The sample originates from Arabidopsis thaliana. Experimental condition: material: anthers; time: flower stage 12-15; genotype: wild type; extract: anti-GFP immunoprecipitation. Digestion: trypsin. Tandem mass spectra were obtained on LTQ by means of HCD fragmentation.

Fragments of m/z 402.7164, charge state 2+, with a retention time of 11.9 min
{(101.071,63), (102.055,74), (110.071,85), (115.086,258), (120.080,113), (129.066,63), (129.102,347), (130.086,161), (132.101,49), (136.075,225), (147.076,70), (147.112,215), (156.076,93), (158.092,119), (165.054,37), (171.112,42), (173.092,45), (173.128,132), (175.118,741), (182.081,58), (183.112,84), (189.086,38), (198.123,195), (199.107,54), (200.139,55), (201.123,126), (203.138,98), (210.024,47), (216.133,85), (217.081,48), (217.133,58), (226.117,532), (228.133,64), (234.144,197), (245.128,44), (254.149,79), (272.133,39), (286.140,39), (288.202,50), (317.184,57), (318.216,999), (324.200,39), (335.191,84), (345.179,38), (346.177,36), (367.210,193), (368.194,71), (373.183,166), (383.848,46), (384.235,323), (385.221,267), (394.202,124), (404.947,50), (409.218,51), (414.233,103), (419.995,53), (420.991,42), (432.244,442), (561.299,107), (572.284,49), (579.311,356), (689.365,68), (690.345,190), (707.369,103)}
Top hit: PQFPTSK
Estimated confidence: 0.99
Molecular formula: C37H57N9O11
Monoisotopic mass: 803.4178 Da
Error: +0.6 ppm
Residues whose order the peaks leave open: none
Interpreted peaks: 101.07: immonium Q; 120.08: immonium F; 129.10: y1-H2O; 130.09: y1-NH3; 147.11: y1; 198.12: a2; 216.13: y2-H2O; 226.12: b2; 234.14: y2; 286.14: internal PTS; 317.18: y3-H2O; 335.19: y3; 346.18: internal FPT; 373.18: b3; 394.20: prec-NH3^2+; 414.23: y4-H2O; 432.24: y4; 561.30: y5-H2O; 579.31: y5; 689.37: y6-H2O; 690.35: y6-NH3; 707.37: y6